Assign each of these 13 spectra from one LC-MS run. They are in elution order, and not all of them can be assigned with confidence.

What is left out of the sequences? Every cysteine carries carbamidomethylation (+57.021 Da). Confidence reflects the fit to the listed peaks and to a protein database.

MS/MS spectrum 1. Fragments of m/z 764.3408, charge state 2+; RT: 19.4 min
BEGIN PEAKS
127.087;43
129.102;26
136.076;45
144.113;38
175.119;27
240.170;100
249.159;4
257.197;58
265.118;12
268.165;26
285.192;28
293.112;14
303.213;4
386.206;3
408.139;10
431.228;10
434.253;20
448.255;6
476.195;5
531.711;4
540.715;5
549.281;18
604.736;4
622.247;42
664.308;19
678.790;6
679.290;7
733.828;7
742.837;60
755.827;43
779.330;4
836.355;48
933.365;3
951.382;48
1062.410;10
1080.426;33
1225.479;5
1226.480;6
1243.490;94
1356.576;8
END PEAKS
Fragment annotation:
175.119  y1+ +R
303.213  y2+ +K
434.253  y3+ +M
549.281  y4+ +D
664.308  y5+ +D
779.330  y6+ +D
836.355  y7+ +G
951.382  y8+ +D
476.195  y8++
1080.426  y9+ +E
540.715  y9++
1243.490  y10+ +Y
622.247  y10++
1356.576  y11+ +I
678.790  y11++
285.192  b2+ +[+43.0058]-KI
448.255  b3+ +Y
933.365  y8-H2O+
1062.410  y9-H2O+
531.711  y9-H2O++
268.165  b2-NH3+
431.228  b3-NH3+
144.113  a1+
257.197  a2+
755.827  prec-NH3++
265.118  internal YE-CO
293.112  internal YE
408.139  internal YED
136.076  immonium Y
679.290  y11++ 13C
Best match: [+43.0058]-KIYEDGDDDMKR, probability 99%
Precursor mass error: -0.0 ppm
Bonds covered: 11 of 11
From protein: Calcyclin-binding protein (CACYBP, Q9HB71)
Protein positions: 197-208

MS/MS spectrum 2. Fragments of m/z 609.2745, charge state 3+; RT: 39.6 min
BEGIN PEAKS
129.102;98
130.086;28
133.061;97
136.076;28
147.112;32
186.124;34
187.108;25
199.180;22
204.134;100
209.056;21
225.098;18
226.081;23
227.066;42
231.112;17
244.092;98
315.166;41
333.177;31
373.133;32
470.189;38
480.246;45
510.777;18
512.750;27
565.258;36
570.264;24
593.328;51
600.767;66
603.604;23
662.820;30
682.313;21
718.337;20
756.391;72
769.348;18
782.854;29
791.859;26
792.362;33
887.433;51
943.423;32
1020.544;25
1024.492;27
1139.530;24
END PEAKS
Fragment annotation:
147.112  y1+ +K
204.134  y2+ +G
333.177  y3+ +E
480.246  y4+ +F
593.328  y5+ +L
756.391  y6+ +Y
887.433  y7+ +M
1024.492  y8+ +H
512.750  y8++
1139.530  y9+ +N[+0.9840]
570.264  y9++
662.820  y11++ +GK
791.859  y13++ +EE
244.092  b2+ +DQ
373.133  b3+ +E
470.189  b8++
129.102  y1-H2O+
130.086  y1-NH3+
186.124  y2-H2O+
187.108  y2-NH3+
315.166  y3-H2O+
718.337  y12-H2O++
782.854  y13-H2O++
226.081  b2-H2O+
227.066  b2-NH3+
603.604  prec-NH3+++
136.076  immonium Y
792.362  y13++ 13C
Best match: DQEEGKN[+0.9840]HMYLFEGK, probability 99%
Precursor mass error: +1.5 ppm
Bonds covered: 12 of 14
From protein: Chromodomain-helicase-DNA-binding protein 1-like (CHD1L, Q86WJ1)
Protein positions: 564-578

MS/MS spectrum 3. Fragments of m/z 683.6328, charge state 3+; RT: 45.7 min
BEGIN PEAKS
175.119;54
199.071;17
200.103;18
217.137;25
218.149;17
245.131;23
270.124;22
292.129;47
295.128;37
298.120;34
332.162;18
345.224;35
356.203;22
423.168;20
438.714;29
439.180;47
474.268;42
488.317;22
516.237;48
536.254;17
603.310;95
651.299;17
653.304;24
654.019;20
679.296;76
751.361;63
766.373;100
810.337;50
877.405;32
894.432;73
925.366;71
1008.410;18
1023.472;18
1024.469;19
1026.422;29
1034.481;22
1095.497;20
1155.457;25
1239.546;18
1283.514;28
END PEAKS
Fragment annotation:
175.119  y1+ +R
345.224  y3+ +AV
474.268  y4+ +E
603.310  y5+ +E
766.373  y6+ +Y
894.432  y7+ +Q
1023.472  y8+ +E
1239.546  y10+ +DT
356.203  b3+ +RAQ
516.237  b4+ +C
679.296  b5+ +Y
810.337  b6+ +M
925.366  b7+ +D
1026.422  b8+ +T
1155.457  b9+ +E
1283.514  b10+ +Q
877.405  y7-NH3+
438.714  y7-H2O++
1008.410  b8-H2O+
651.299  a5+
200.103  internal AQ
292.129  internal QY
1024.469  y8+ 13C
Best match: RAQCYMDTEQYEEAVR, probability 99%
Precursor mass error: +1.9 ppm
Bonds covered: 12 of 15
From protein: DnaJ homolog subfamily C member 7 (DNAJC7, Q99615)
Protein positions: 334-349

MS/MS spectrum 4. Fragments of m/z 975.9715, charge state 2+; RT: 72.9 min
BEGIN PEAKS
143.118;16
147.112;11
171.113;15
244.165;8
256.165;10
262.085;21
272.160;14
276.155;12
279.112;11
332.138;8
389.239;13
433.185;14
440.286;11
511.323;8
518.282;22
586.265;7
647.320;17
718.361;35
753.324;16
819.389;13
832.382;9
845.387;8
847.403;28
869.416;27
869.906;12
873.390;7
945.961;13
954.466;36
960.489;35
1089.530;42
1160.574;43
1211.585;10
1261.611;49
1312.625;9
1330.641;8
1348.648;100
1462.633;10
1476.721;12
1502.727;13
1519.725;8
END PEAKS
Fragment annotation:
147.112  y1+ +K
276.155  y2+ +E
389.239  y3+ +L
518.282  y4+ +E
647.320  y5+ +E
718.361  y6+ +A
847.403  y7+ +E
960.489  y8+ +L
1089.530  y9+ +E
1160.574  y10+ +A
1261.611  y11+ +T
1348.648  y12+ +S
869.416  y15++ +TCK
1330.641  y12-H2O+
586.265  b5-NH3+
845.387  b8-NH3+
262.085  internal TC
Best match: [+43.0058]-AVTCKSTAELEAEELEK, probability 65% / AVTCK[+43.0058]STAELEAEELEK, probability 35%
The peaks do not settle the modification site.
From protein: Targeting protein for Xklp2 (TPX2, Q9ULW0)
Protein positions: 380-396

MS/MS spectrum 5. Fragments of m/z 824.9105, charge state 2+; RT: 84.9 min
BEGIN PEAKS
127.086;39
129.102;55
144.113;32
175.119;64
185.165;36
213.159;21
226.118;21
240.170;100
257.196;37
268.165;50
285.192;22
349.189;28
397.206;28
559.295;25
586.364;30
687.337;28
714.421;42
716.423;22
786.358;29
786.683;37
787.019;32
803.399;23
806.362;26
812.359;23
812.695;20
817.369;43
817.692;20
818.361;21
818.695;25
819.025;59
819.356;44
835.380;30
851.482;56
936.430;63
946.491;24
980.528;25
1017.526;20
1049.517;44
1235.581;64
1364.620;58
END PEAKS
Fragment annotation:
349.189  y3+ +MAK
835.380  y7+
936.430  y8+ +T
1049.517  y9+ +L
1235.581  y11+ +GE
1364.620  y12+ +E
285.192  b2+ +[+43.0058]-KL
129.102  y1-H2O+
559.295  y5-H2O+
817.369  y7-H2O+
818.361  y7-NH3+
268.165  b2-NH3+
397.206  b3-NH3+
144.113  a1+
257.196  a2+
Best match: [+43.0058]-KLEGELTEEVEMAK, probability 90%
Precursor mass error: +2.4 ppm
Bonds covered: 6 of 13
From protein: Structural maintenance of chromosomes protein 1A (SMC1A, Q14683)
Protein positions: 454-467

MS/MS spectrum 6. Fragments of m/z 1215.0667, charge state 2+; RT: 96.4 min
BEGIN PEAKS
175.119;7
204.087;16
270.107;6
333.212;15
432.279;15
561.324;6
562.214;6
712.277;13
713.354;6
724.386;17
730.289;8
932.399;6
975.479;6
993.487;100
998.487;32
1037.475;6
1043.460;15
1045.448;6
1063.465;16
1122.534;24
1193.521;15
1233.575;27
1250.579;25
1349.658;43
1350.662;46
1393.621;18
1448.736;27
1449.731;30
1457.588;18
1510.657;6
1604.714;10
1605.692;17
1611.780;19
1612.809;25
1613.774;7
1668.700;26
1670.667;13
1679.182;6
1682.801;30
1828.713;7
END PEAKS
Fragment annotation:
333.212  y3+ +SVK
432.279  y4+ +V
561.324  y5+ +E
724.386  y6+ +Y
993.487  y9+ +PGD
1122.534  y10+ +E
1250.579  y11+ +Q
1349.658  y12+ +V
1448.736  y13+ +V
1611.780  y14+ +Y
1682.801  y15+ +A
975.479  y9-H2O+
1233.575  y11-NH3+
270.107  b2-NH3+
730.289  b7-NH3+
1063.465  b10-NH3+
562.214  internal PGDYE
1350.662  y12+ 13C
1449.731  y13+ 13C
Best match: [+43.0058]-KDGSCGVAYVVQEPGDYEVSVK, probability 99%
Precursor mass error: -1.2 ppm
Bonds covered: 11 of 21
From protein: Filamin-A (FLNA, P21333)
Protein positions: 2289-2310

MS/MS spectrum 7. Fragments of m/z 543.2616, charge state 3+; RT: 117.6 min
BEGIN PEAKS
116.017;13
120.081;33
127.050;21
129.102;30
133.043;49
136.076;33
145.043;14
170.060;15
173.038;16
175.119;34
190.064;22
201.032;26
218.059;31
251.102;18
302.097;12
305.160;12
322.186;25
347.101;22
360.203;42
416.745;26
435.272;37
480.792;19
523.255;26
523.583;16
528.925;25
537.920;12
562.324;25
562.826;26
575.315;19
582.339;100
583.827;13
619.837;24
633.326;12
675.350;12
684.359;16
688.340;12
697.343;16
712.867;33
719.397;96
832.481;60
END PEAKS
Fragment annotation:
175.119  y1+ +R
322.186  y2+ +F
435.272  y3+ +I
582.339  y4+ +F
719.397  y5+ +H
360.203  y5++
832.481  y6+ +L
416.745  y6++
480.792  y7++ +K
562.324  y8++ +Y
619.837  y9++ +D
684.359  y10++ +E
712.867  y11++ +G
305.160  y2-NH3+
675.350  y10-H2O++
302.097  internal GED
120.081  immonium F
133.043  immonium C(cam)
136.076  immonium Y
562.826  y8++ 13C
Best match: [+43.0058]-CGEDYKLHFIFR, probability 99%
Precursor mass error: +1.0 ppm
Bonds covered: 11 of 11

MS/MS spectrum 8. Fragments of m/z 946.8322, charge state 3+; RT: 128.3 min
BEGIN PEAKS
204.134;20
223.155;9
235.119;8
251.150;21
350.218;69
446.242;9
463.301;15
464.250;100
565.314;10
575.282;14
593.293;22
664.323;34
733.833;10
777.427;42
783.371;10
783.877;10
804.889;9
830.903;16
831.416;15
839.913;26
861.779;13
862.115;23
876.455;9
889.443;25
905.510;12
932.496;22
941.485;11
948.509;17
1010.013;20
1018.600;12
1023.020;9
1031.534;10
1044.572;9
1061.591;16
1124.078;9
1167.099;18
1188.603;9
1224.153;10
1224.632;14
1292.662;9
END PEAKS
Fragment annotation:
204.134  y2+ +GK
464.250  y4+ +PY
593.293  y5+ +E
664.323  y6+ +A
777.427  y7+ +L
948.509  y8+ +K[+43.0058]
1061.591  y9+ +L
1188.603  y22++
350.218  b3+ +VIH
463.301  b4+ +L
839.913  b16++
889.443  b17++ +V
1031.534  b19++ +LK[+43.0058]
446.242  y4-H2O+
575.282  y5-H2O+
1044.572  y9-NH3+
830.903  b16-H2O++
1023.020  b19-NH3++
223.155  internal IH-CO
235.119  internal PH
251.150  internal IH
Best match: VIHLSNLPHSGYSDSAVLK[+43.0058]LAEPYGK, probability 80% / [+43.0058]-VIHLSNLPHSGYSDSAVLKLAEPYGK, probability 5%
The peaks do not settle the modification site.
From protein: Matrin-3 (MATR3, P43243)
Protein positions: 497-522

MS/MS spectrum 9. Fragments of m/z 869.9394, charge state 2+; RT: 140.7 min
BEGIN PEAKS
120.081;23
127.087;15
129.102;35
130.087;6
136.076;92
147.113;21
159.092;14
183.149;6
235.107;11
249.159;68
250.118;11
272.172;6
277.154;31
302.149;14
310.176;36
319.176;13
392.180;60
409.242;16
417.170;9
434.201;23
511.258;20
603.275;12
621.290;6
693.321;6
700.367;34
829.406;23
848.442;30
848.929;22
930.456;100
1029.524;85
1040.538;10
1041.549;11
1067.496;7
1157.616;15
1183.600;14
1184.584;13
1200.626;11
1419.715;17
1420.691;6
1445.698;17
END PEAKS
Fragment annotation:
147.113  y1+ +K
310.176  y2+ +Y
409.242  y3+ +V
700.367  y6+ +GSF
829.406  y7+ +E
930.456  y8+ +T
1029.524  y9+ +V
1157.616  y10+ +K
1419.715  y12+ +DF
129.102  y1-H2O+
130.087  y1-NH3+
302.149  b2-H2O+
417.170  b3-H2O+
693.321  b5-NH3+
511.258  b8-H2O++
235.107  internal SF
120.081  immonium F
136.076  immonium Y
Best match: [+43.0058]-YLDFKVTEGSFVYK, probability 90% / YLDFK[+43.0058]VTEGSFVYK, probability 5%
The peaks do not settle the modification site.
Precursor mass error: +1.6 ppm
Bonds covered: 9 of 13
From protein: Rab GDP dissociation inhibitor beta (GDI2, P50395)
Protein positions: 99-112

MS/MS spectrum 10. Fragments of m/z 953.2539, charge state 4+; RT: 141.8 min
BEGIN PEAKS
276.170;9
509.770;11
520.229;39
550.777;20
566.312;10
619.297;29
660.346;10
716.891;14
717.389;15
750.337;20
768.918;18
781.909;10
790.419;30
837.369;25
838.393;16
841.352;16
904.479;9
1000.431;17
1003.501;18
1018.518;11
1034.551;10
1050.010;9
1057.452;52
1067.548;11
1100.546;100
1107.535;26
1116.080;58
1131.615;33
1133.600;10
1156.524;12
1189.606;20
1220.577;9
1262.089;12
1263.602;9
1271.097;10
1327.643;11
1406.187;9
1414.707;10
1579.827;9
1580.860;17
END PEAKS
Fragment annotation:
1003.501  y9+
1100.546  y10+ +P
550.777  y10++
1414.707  y13+ +SNI
1067.548  y20++
1116.080  y21++ +P
1189.606  y22++ +F
660.346  b11++
716.891  b12++ +I
1579.827  b13+ +F
790.419  b13++
781.909  b13-NH3++
1133.600  b20-NH3++
1580.860  b29-NH3++
717.389  b12++ 13C
Best match: [+43.0058]-FKKPGSKNFQNIFPPSATLHLSNIPPSVSEEDLK, probability 60%

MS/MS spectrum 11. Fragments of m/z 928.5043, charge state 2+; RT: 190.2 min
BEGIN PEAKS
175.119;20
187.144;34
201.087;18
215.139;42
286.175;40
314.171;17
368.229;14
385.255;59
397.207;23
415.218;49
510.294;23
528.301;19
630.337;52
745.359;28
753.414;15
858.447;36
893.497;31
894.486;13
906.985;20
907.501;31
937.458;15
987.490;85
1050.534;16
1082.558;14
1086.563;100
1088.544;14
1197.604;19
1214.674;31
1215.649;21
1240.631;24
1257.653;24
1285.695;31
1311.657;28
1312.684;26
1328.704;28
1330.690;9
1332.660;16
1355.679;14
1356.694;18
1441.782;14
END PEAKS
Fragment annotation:
175.119  y1+ +R
385.255  y3+ +PL
630.337  y5+ +NM
745.359  y6+ +D
858.447  y7+ +L
987.490  y8+ +E
1086.563  y9+ +V
1257.653  y10+ +K[+43.0058]
1328.704  y11+ +A
1441.782  y12+ +I
215.139  b2+ +TL
286.175  b3+ +A
415.218  b4+ +E
528.301  b5+ +I
368.229  y3-NH3+
1240.631  y10-NH3+
1311.657  y11-NH3+
397.207  b4-H2O+
510.294  b5-H2O+
753.414  b7-NH3+
187.144  a2+
201.087  internal AE
314.171  internal LAE
Best match: TLAEIAK[+43.0058]VELDNMPLR, probability 99%
Precursor mass error: +3.6 ppm
Bonds covered: 12 of 15
From protein: Non-POU domain-containing octamer-binding protein (NONO, Q15233)
Protein positions: 120-135

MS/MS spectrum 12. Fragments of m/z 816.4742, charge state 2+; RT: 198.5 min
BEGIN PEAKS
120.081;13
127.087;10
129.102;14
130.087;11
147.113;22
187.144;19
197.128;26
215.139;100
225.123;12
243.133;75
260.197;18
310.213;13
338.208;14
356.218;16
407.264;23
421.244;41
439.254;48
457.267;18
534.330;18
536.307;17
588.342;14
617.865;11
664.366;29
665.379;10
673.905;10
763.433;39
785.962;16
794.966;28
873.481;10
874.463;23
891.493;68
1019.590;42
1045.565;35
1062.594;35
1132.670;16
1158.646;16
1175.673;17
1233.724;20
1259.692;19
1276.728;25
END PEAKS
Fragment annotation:
147.113  y1+ +K
260.197  y2+ +L
407.264  y3+ +F
536.307  y4+ +E
664.366  y5+ +Q
763.433  y6+ +V
891.493  y7+ +Q
1062.594  y8+ +K[+43.0058]
1175.673  y9+ +L
588.342  y9++
1276.728  y10+ +T
243.133  b2+ +EI
356.218  b3+ +L
457.267  b4+ +T
129.102  y1-H2O+
130.087  y1-NH3+
873.481  y7-H2O+
874.463  y7-NH3+
1045.565  y8-NH3+
1158.646  y9-NH3+
1259.692  y10-NH3+
225.123  b2-H2O+
338.208  b3-H2O+
439.254  b4-H2O+
215.139  a2+
120.081  immonium F
Best match: EILTLK[+43.0058]QVQEFLK, probability 99%
Precursor mass error: +2.7 ppm
Bonds covered: 11 of 12
From protein: Protein disulfide-isomerase A4 (PDIA4, P13667)
Protein positions: 289-301

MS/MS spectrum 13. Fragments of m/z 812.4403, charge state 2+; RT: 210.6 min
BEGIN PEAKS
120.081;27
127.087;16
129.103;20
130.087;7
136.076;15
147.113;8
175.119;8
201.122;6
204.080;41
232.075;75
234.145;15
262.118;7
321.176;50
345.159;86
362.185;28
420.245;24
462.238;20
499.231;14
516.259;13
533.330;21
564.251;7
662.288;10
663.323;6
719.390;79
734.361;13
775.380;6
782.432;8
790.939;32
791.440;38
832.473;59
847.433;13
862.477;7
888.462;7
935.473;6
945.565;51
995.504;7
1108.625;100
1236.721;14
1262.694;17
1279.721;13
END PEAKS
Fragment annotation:
147.113  y1+ +K
234.145  y2+ +S
321.176  y3+ +S
420.245  y4+ +V
533.330  y5+ +L
719.390  y7+ +GE
832.473  y8+ +I
945.565  y9+ +L
1108.625  y10+ +Y
1279.721  y11+ +K[+43.0058]
232.075  b2+ +CA
345.159  b3+ +L
516.259  b4+ +K[+43.0058]
129.103  y1-H2O+
130.087  y1-NH3+
1262.694  y11-NH3+
499.231  b4-NH3+
775.380  b6-NH3+
888.462  b7-NH3+
204.080  a2+
136.076  immonium Y
Best match: CALK[+43.0058]YLIGELVSSK, probability 99%
Precursor mass error: -2.5 ppm
Bonds covered: 11 of 13

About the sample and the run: The sample originates from Homo sapiens. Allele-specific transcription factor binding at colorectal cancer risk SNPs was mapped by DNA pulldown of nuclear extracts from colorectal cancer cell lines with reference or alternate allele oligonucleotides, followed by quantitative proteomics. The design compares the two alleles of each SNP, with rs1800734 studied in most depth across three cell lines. Experimental condition: strain: LoVo. Proteins were digested with trypsin. How were the ions fragmented? By HCD.